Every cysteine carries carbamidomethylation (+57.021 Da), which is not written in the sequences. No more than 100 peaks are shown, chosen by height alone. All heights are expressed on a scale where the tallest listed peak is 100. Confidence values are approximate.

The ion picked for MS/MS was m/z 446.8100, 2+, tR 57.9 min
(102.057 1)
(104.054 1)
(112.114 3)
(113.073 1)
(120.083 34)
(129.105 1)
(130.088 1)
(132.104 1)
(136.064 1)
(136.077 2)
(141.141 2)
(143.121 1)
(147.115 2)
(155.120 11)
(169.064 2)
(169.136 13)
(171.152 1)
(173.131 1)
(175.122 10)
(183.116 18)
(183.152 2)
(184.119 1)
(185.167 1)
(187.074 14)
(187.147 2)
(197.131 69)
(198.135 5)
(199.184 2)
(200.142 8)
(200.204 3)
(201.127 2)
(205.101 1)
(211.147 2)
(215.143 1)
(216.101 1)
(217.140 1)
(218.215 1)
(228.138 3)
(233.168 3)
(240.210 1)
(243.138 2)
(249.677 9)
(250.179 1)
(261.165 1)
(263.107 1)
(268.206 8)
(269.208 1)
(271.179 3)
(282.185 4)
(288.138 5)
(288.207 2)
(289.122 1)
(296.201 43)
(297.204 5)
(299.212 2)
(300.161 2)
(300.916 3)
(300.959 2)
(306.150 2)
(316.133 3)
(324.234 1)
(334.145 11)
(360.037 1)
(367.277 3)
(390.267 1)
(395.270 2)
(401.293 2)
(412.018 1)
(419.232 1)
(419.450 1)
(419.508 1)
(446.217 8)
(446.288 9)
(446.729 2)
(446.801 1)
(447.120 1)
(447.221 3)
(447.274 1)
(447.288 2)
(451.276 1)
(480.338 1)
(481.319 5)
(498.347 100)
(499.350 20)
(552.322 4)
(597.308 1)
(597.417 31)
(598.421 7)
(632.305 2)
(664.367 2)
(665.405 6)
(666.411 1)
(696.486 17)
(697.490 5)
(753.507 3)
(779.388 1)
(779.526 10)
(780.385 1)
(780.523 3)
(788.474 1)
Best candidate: [+26.0157]-LGVVPILR
Certainty: fairly confident, 85%
Calculated monoisotopic mass: 891.5906 Da | Error: +16.6 ppm | Matched intensity: 62% | Backbone bonds with an ion: 7 of 7 | From protein: Uracil phosphoribosyltransferase (upp, A0A2X0SG18) | Location: 74-81 | Protein's organism: Brochothrix thermosphacta | Stretches of unproven order: none
Peak assignments:
y4 498.347
b2 197.131
b3 296.201
y5 597.417
y4+i 499.350
y6 696.486
a2 169.136
y1 175.122
y4(2+) 249.677
a3 268.206
y5+i 598.421
y4-NH3 481.319
b2+i 198.135
y6+i 697.490
b3+i 297.204
a4 367.277
y2-NH3 271.179
a1 112.114
y7 753.507
y2 288.207
y3 401.293
internal-PI 211.147
y5(2+) 299.212
internal-PI-CO 183.152
b4 395.270
y4(2+)+i 250.179
y4-H2O 480.338
a3+i 269.208
internal-PIL 324.234

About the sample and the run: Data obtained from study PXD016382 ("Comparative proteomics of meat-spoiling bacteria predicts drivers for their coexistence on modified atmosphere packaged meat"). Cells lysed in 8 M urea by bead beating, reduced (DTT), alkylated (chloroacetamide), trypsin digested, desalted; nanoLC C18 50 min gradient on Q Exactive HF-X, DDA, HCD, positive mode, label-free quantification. Sample details: material: bacterial cells; medium: meat simulation medium; time: exponential growth phase. Cleavage enzyme: trypsin. Measured on Q Exactive HF-X (HCD).